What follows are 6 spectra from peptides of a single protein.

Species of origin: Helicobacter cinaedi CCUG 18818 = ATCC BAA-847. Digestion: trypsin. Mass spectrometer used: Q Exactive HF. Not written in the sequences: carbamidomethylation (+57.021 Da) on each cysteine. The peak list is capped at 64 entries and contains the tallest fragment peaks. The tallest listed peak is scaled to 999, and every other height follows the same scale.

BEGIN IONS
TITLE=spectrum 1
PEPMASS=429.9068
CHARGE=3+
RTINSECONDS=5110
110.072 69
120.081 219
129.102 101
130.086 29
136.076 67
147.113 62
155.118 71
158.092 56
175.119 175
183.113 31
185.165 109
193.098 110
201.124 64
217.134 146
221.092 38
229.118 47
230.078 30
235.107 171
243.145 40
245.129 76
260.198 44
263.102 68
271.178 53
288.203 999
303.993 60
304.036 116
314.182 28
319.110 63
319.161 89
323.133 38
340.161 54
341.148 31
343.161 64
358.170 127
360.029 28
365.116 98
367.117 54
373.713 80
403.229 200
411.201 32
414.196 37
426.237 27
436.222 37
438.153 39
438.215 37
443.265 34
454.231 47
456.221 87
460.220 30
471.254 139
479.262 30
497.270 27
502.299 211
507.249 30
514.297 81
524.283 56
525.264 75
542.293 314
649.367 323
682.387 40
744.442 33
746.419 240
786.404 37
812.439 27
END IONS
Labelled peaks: y1+ +R 175.119, y2+ +L 288.203, y3+ +D 403.229, y4+ +V 502.299, y5+ +F 649.367, y6+ +P 746.419, y6++ 373.713, b2+ +KN 243.145, b3+ +D 358.170, b4+ +L 471.254, b5+ +A 542.293, y1-NH3+ 158.092, y2-NH3+ 271.178, b3-H2O+ 340.161, b3-NH3+ 341.148, b4-NH3+ 454.231, b5-H2O+ 524.283, b5-NH3+ 525.264, a5+ 514.297, internal DL-CO 201.124, internal PF-CO 217.134, internal DL 229.118, internal ND 230.078, internal PF 245.129, internal NDL 343.161, internal NDLA 414.196, imm(F) 120.081
ID: KNDLAPFVDLR
Match probability: 99%

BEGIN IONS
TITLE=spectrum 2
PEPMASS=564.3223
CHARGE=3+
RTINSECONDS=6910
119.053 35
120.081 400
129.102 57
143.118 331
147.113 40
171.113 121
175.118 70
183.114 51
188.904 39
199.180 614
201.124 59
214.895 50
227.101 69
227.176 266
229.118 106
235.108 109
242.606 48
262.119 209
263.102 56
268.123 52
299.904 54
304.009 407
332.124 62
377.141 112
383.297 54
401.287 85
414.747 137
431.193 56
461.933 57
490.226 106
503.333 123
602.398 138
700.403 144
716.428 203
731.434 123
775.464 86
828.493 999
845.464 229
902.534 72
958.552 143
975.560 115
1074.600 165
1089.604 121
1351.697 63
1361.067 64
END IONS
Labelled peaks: y1+ +K 147.113, y4+ +SLR 503.333, y5+ +V 602.398, y6+ +E 731.434, y7+ +P 828.493, y7++ 414.747, y8+ +F 975.560, y9+ +N 1089.604, y11+ +DF 1351.697, b2+ +IL 227.176, y1-H2O+ 129.102, a2+ 199.180, internal SL-H2O 183.114, internal SL 201.124, internal PE 227.101, internal LD 229.118, internal DF-CO 235.108, internal FN 262.119, internal DF 263.102, internal LDFN 490.226, imm(F) 120.081
ID: ILLDFNFPEVSLRK
Match probability: 99%

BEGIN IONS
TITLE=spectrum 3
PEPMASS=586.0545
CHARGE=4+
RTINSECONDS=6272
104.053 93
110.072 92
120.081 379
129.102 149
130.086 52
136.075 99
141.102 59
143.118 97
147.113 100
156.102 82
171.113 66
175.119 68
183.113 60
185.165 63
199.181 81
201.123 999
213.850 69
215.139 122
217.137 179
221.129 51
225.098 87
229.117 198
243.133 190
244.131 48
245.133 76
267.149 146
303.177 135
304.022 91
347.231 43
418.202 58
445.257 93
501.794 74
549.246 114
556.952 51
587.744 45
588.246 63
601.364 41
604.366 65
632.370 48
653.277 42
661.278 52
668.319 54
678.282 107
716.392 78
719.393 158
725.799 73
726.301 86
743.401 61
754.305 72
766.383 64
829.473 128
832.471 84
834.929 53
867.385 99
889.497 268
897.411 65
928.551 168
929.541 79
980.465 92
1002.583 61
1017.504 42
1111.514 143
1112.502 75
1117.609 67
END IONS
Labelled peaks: y1+ +K 147.113, y3+ +SL 347.231, y5+ +KE 604.366, y6+ +D 719.393, y7+ +I 832.471, y8+ +G 889.497, y8++ 445.257, y9+ +I 1002.583, y9++ 501.794, y10+ +D 1117.609, y15++ 834.929, y15+++ 556.952, b2+ +DI 229.117, y1-H2O+ 129.102, y1-NH3+ 130.086, a2+ 201.123, imm(M) 104.053, imm(H) 110.072
ID: DIMLLSHGEEVDIGIDKESLK
Match probability: 99%
Probably co-isolated: IEVLDEALLR (2+, m/z 585.84): y1+ 175.119, b2+ 243.133, y5+ 601.364, y6+ 716.392, y7+ 829.473, y8+ 928.551

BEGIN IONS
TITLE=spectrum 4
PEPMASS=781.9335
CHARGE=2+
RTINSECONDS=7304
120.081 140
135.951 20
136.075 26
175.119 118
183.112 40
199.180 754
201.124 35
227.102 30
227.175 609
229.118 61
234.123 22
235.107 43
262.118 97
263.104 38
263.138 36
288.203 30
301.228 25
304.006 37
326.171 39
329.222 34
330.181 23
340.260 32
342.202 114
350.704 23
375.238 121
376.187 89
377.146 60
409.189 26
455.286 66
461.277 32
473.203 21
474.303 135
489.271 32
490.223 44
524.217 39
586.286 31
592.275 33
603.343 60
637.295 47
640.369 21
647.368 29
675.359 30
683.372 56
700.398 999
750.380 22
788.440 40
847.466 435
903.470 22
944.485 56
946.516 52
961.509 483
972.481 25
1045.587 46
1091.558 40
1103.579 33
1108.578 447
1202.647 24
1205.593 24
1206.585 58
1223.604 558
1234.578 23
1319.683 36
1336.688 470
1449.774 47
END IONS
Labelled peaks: y1+ +R 175.119, y2+ +L 288.203, y3+ +S 375.238, y4+ +V 474.303, y5+ +E 603.343, y6+ +P 700.398, y6++ 350.704, y7+ +F 847.466, y8+ +N 961.509, y9+ +F 1108.578, y10+ +D 1223.604, y11+ +L 1336.688, y12+ +L 1449.774, b2+ +IL 227.175, b3+ +L 340.260, b4+ +D 455.286, y6-NH3+ 683.372, y8-NH3+ 944.485, y9-NH3+ 1091.558, y10-H2O+ 1205.593, y10-NH3+ 1206.585, a2+ 199.180, internal SL-H2O 183.112, internal SL 201.124, internal PE 227.102, internal LD 229.118, internal FN-CO 234.123, internal DF-CO 235.107, internal FN 262.118, internal DF 263.104, internal PEV 326.171, internal LLD 342.202, internal LDF 376.187, internal DFN 377.146, internal FNF 409.189, internal LLDF 489.271, internal DFNF 524.217, imm(F) 120.081
ID: ILLDFNFPEVSLR
Match probability: 99%

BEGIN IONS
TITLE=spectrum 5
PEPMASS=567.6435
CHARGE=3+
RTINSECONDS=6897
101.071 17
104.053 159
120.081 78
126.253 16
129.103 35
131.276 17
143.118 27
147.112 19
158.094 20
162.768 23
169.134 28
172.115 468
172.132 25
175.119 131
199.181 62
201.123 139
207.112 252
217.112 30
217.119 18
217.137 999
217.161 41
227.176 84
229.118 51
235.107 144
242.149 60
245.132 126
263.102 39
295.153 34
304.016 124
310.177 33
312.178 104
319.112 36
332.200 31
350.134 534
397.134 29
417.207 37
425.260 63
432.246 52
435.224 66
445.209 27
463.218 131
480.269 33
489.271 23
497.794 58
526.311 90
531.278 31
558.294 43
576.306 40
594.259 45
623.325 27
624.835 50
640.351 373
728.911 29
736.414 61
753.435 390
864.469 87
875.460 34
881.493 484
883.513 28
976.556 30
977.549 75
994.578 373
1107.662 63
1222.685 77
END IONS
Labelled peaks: y1+ +R 175.119, y2+ +H 312.178, y3+ +L 425.260, y4+ +T 526.311, y5+ +N 640.351, y6+ +I 753.435, y7+ +Q 881.493, y8+ +L 994.578, y8++ 497.794, y9+ +I 1107.662, y10+ +D 1222.685, b2+ +MI 245.132, b5+ +SFD 594.259, y1-NH3+ 158.094, y2-NH3+ 295.153, y5-NH3+ 623.325, y6-NH3+ 736.414, y7-NH3+ 864.469, y7-H2O++ 432.246, y8-H2O+ 976.556, y8-NH3+ 977.549, a2+ 217.137, internal IL-CO 199.181, internal IS 201.123, internal SF-CO 207.112, internal IL 227.176, internal DI 229.118, internal SF 235.107, internal LQ 242.149, internal FD 263.102, internal SFD 350.134, internal ISFD 463.218, internal FDIL 489.271, imm(Q) 101.071, imm(M) 104.053, imm(F) 120.081
ID: MISFDILQINTLHR
Match probability: 99%

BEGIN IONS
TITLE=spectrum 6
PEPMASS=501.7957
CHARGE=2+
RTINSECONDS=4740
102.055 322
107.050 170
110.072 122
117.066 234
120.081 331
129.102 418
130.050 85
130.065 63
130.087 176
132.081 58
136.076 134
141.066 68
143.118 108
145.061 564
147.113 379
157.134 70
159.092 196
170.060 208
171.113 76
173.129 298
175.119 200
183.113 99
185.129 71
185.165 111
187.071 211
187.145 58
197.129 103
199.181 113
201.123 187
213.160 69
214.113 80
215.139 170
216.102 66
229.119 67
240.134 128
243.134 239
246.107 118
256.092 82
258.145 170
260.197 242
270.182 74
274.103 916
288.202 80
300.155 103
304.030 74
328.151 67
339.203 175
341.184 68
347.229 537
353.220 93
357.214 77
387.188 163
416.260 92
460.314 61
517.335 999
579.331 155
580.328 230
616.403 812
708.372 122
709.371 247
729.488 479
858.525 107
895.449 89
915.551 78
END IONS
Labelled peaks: y1+ +K 147.113, y2+ +L 260.197, y3+ +S 347.229, y4+ +I 460.314, y5+ +G 517.335, y6+ +V 616.403, y7+ +L 729.488, y8+ +E 858.525, y9+ +G 915.551, b2+ +SG 145.061, b3+ +E 274.103, b4+ +L 387.188, y1-H2O+ 129.102, y1-NH3+ 130.087, b3-H2O+ 256.092, a2+ 117.066, a3+ 246.107, internal GI-CO 143.118, internal GI 171.113, internal IS-CO 173.129, internal IS-H2O 183.113, internal LV-CO 185.165, internal GE 187.071, internal IS 201.123, internal LV 213.160, internal EL-CO 215.139, internal GIS-H2O 240.134, internal EL 243.134, internal GIS 258.145, internal LVG 270.182, internal GEL 300.155, internal VGIS 357.214, imm(E) 102.055
ID: SGELVGISLK
Match probability: 99%

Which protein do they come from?
Uncharacterized protein (HCBAA847_1833, A0AAI8MNV2).

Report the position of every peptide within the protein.
MISFDILQINTLHR (32-45), KNDLAPFVDLR (90-100), SGELVGISLK (216-225), ILLDFNFPEVSLR (291-303), ILLDFNFPEVSLRK (291-304), DIMLLSHGEEVDIGIDKESLK (588-608).

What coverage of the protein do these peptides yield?
Residues covered: 70; residues in the protein: 615; coverage: 11%.